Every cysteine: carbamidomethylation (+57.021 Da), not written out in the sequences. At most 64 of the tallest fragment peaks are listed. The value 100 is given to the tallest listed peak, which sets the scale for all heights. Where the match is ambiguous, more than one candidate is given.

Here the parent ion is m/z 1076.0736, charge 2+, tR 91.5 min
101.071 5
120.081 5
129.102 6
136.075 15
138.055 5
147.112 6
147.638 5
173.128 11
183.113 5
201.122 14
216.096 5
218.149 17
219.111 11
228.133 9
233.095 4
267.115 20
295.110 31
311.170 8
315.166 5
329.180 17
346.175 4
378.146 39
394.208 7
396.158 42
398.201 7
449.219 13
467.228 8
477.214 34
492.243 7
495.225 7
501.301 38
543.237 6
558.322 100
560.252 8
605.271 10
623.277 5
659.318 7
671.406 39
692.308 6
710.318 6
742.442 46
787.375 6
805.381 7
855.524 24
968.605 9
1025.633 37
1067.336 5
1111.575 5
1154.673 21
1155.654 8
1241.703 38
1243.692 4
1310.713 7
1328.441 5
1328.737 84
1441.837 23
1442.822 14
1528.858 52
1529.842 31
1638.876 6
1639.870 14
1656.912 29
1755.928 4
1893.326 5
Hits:
1. YMTVQSLSSEGLLALGPSVAK: confident, 99%
Modifications: none | Calculated mass: 2150.1293 Da | Precursor mass error: +1.6 ppm | Share of listed intensity explained: 79% | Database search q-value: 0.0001 | Measured neutral mass: 2150.133 Da | Stretches of unproven order: Y1-M2, P17-V19
Labelled peaks: y6 558.32, y14 1328.74, y16 1528.86, y8 742.44, b3 396.16, y7 671.41, b3-H2O 378.15, y5 501.30, y13 1241.70, y11 1025.63, b4-H2O 477.21, b2 295.11, y17 1656.91, y9 855.52, y12 1154.67, a2 267.12, y2 218.15, internal-TVQ 329.18, imm(Y) 136.08, y17-NH3 1639.87, y2-NH3 201.12, b5-H2O 605.27, internal-VQ 228.13, y10 968.61, a4 467.23, internal-TVQ-H2O 311.17, b7-H2O 805.38, b4 495.23, y1-H2O 129.10, y1 147.11, b6 710.32, b6-H2O 692.31, b5 623.28, internal-QS 216.10, imm(Q) 101.07, internal-VQS 315.17, internal-MT 233.10

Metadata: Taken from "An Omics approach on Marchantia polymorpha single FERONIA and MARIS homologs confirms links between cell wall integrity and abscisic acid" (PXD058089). The sample was taken from Marchantia polymorpha. Recorded for this sample: run type: fraction series; material: thallus with rhizoids; pooled conditions: Tak-1, Tak-2, Mpfer-1, Mpmri-1; extract: strong cation exchange fractionation; fraction: SCX fraction 6. Protease used: trypsin. Data were collected with HCD fragmentation on Q Exactive Plus.